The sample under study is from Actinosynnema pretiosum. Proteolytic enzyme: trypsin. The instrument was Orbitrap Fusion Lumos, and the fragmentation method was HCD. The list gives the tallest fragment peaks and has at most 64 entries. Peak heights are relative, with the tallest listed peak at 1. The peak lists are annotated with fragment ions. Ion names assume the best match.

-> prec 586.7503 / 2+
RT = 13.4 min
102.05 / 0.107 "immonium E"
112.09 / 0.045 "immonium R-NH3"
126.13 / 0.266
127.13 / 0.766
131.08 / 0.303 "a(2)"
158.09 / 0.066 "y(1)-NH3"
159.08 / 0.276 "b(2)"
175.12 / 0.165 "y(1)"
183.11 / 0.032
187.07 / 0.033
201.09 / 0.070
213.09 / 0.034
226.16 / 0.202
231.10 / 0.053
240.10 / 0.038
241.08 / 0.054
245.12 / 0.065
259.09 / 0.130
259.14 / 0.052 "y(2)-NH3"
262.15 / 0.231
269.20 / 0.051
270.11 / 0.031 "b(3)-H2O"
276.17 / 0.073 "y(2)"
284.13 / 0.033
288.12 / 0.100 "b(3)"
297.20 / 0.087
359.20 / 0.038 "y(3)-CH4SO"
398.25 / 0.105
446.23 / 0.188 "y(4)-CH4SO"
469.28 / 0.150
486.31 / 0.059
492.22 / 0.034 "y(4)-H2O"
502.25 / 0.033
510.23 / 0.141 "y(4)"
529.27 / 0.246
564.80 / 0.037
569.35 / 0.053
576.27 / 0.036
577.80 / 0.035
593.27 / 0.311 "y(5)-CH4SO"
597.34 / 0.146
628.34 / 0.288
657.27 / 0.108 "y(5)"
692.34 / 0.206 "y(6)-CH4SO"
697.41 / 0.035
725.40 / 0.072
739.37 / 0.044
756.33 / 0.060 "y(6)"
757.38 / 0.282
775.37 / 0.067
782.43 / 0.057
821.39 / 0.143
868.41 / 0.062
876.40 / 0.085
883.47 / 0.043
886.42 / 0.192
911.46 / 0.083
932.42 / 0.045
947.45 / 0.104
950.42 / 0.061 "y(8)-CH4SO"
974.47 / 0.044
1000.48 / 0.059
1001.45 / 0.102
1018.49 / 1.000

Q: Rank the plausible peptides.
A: SAEEVM[Oxidation]SM[Oxidation]TR - 99%